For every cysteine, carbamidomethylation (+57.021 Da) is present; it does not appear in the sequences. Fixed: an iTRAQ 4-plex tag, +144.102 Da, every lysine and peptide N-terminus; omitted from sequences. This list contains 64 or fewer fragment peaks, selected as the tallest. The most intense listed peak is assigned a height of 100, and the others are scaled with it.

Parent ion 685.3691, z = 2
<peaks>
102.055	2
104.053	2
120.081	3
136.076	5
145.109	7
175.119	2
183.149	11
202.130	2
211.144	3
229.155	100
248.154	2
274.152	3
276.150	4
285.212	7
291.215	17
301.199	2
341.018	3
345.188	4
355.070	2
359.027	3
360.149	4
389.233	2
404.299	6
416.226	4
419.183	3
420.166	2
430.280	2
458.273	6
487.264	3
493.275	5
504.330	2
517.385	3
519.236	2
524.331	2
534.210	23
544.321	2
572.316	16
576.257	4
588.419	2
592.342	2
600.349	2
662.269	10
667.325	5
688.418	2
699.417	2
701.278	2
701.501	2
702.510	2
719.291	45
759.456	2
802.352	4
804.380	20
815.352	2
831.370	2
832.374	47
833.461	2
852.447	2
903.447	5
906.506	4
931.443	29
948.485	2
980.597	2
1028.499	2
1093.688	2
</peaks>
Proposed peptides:
1. GGCDQGLVPIPL 99%
Modified residues: only the fixed ones | Calculated monoisotopic mass: 1368.7193 Da | Error: +3.2 ppm | Explained intensity: 63% | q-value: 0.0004 | Protein match: Arylsulfatase A (Arsa, P50428) | Position in protein: 169-180 | Observed mass: 1368.724 Da | Termini: one end was not made by the enzyme
Matched peaks:
229.155	y2
832.374	b7
719.291	b6
931.443	b8
534.210	b4
804.380	a7
662.269	b5
145.109	tag ion
903.447	a8
211.144	y2-H2O
419.183	b3
202.130	b1
1028.499	b9
815.352	b7-NH3
701.278	b6-H2O

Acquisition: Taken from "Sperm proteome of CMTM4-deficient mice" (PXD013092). Sampled organism(s): Mus musculus. Sample details: material: sperm; itraq mix: Cmtm4 knockout and wild type. The peptides come from proteins digested with trypsin. Acquisition instrument: Q Exactive.